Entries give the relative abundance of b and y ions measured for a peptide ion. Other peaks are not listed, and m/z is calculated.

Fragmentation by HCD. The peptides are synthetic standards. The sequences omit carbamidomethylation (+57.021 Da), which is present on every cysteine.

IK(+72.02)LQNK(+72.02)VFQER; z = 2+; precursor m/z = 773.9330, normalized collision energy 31
1433.775 0.03 = y_10
1243.704 0.01 = b_9
1233.659 0.99 = y_9
1120.575 0.44 = y_8
992.516 0.56 = y_7
968.578 0.03 = b_7
878.473 0.22 = y_6
869.509 0.05 = b_6
717.391 0.02 = y_10++
678.357 0.23 = y_5
669.393 0.08 = b_5
579.289 0.55 = y_4
560.791 0.07 = y_8++
555.350 0.05 = b_4
439.740 0.03 = y_6++
432.220 0.24 = y_3
427.292 0.11 = b_3
314.207 1.00 = b_2
304.162 0.44 = y_2
175.119 0.80 = y_1

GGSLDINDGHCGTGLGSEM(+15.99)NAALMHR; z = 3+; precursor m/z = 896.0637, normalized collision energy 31
1720.756 0.03 = y_16
1560.726 0.01 = y_15
1511.654 0.08 = b_16
1503.704 0.05 = y_14
1402.657 0.05 = y_13
1345.635 0.12 = y_12
1341.549 0.06 = b_14
1243.054 0.05 = y_23++
1232.551 0.40 = y_11
1183.480 0.03 = b_12
1175.530 0.13 = y_10
1126.458 0.02 = b_11
1088.498 0.08 = y_9
959.455 0.46 = y_8
957.922 0.15 = y_18++
812.420 0.61 = y_7
780.867 0.02 = y_15++
772.347 0.03 = b_8
698.377 0.50 = y_6
673.321 0.09 = y_12++
657.320 0.10 = b_7
642.767 0.15 = b_13++
627.340 0.95 = y_5
616.779 0.06 = y_11++
588.268 0.26 = y_10++
556.302 0.54 = y_4
544.752 0.03 = y_9++
543.277 0.27 = b_6
480.231 0.14 = y_8++
443.218 0.69 = y_3
430.193 0.57 = b_5
315.166 0.39 = b_4
314.173 0.06 = y_5++
312.178 0.62 = y_2
202.082 0.78 = b_3
175.119 1.00 = y_1
115.050 0.11 = b_2

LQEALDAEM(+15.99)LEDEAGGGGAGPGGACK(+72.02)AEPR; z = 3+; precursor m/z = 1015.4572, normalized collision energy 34
1470.675 0.09 = y_16
1413.654 0.06 = y_15
1356.632 0.12 = y_14
1299.611 0.14 = y_13
1259.582 0.07 = b_11
1171.552 0.74 = y_11
1017.478 0.30 = y_9
1017.456 0.40 = b_9
960.457 0.20 = y_8
870.420 0.08 = b_8
741.378 0.05 = b_7
672.367 0.16 = y_5
670.341 0.06 = b_6
586.280 0.43 = y_11++
555.314 0.07 = b_5
472.251 0.19 = y_4
442.230 0.15 = b_4
401.214 0.21 = y_3
371.193 0.11 = b_3
272.172 1.00 = y_2
242.150 0.22 = b_2
175.119 0.22 = y_1

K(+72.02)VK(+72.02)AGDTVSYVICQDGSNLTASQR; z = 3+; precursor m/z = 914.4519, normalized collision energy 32
1449.675 0.01 = y_13
1336.591 0.01 = y_12
1292.673 0.06 = b_11
1193.605 0.16 = b_10
1176.560 0.42 = y_11
1141.054 0.17 = b_20++
1090.531 0.06 = b_19++
976.967 0.16 = b_17++
943.509 0.10 = b_8
933.475 0.94 = y_9
876.453 0.18 = y_8
844.441 0.15 = b_7
789.421 0.29 = y_7
774.875 0.14 = y_14++
743.393 0.19 = b_6
675.378 0.21 = y_6
628.366 0.09 = b_5
571.345 0.28 = b_4
562.294 0.89 = y_5
515.774 0.14 = b_9++
500.308 0.25 = b_3
472.258 0.28 = b_8++
461.247 0.53 = y_4
422.724 0.07 = b_7++
390.210 1.00 = y_3
303.178 0.22 = y_2
300.192 0.51 = b_2
175.119 0.54 = y_1

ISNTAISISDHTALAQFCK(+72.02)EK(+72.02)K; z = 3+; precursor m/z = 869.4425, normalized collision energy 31
1295.666 0.03 = y_9
1139.569 0.07 = b_11
1060.538 0.19 = y_17++
1003.996 0.02 = y_16++
965.970 0.13 = b_18++
802.909 0.13 = y_12++
600.335 0.04 = b_6
487.251 0.14 = b_5
476.271 0.18 = y_3
416.214 0.17 = b_4
347.229 0.63 = y_2
315.166 0.26 = b_3
201.123 1.00 = b_2
147.113 0.90 = y_1

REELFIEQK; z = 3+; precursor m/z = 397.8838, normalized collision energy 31
788.430 0.01 = b_6
777.451 0.01 = y_6
675.346 0.45 = b_5
664.366 0.21 = y_5
528.278 1.00 = b_4
523.269 0.01 = b_8++
517.298 0.72 = y_4
415.194 0.85 = b_3
404.214 0.29 = y_3
332.687 0.04 = y_5++
286.151 0.13 = b_2
275.171 0.20 = y_2
259.153 0.16 = y_4++
147.113 0.24 = y_1
138.089 0.01 = y_2++

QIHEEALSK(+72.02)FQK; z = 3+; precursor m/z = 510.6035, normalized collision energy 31
1151.594 0.03 = y_9
1108.563 0.01 = b_9
1022.552 0.02 = y_8
908.447 0.06 = b_8
893.509 0.07 = y_7
822.472 0.15 = y_6
821.415 0.10 = b_7
709.388 1.00 = y_5
708.331 0.45 = b_6
701.372 0.02 = y_11++
644.830 0.03 = y_10++
637.294 0.17 = b_5
622.356 0.23 = y_4
576.301 0.02 = y_9++
508.251 0.08 = b_4
454.727 0.01 = b_8++
422.240 0.33 = y_3
411.740 0.01 = y_6++
411.211 0.06 = b_7++
379.209 0.10 = b_3
355.198 0.14 = y_5++
354.669 0.07 = b_6++
319.151 0.13 = b_5++
311.682 0.01 = y_4++
275.171 0.15 = y_2
242.150 0.05 = b_2
211.624 0.02 = y_3++
147.113 0.22 = y_1

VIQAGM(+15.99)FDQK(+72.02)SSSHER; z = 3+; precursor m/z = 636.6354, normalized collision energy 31
1496.643 0.02 = y_12
1293.614 0.01 = b_11
1292.587 0.10 = y_10
1145.518 0.15 = y_9
1030.491 0.13 = y_8
1006.466 0.02 = b_9
902.433 0.18 = y_7
867.394 0.06 = b_15++
848.373 0.02 = y_14++
784.344 0.18 = y_13++
763.381 0.04 = b_7
748.825 0.02 = y_12++
702.317 0.53 = y_6
690.827 0.04 = b_12++
647.311 0.14 = b_11++
646.797 0.07 = y_10++
615.284 0.16 = y_5
573.263 0.35 = y_9++
528.253 0.30 = y_4
451.720 0.06 = y_7++
441.220 0.13 = y_3
412.255 0.01 = b_4
341.218 0.28 = b_3
304.162 0.29 = y_2
264.630 0.02 = y_4++
213.160 0.17 = b_2
175.119 1.00 = y_1

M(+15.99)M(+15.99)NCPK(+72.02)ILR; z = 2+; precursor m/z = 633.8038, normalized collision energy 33
698.456 1.00 = y_5
601.403 0.09 = y_4
409.121 0.06 = b_3
401.287 0.21 = y_3
349.732 0.10 = y_5++
295.078 0.18 = b_2
288.203 0.28 = y_2
175.119 0.28 = y_1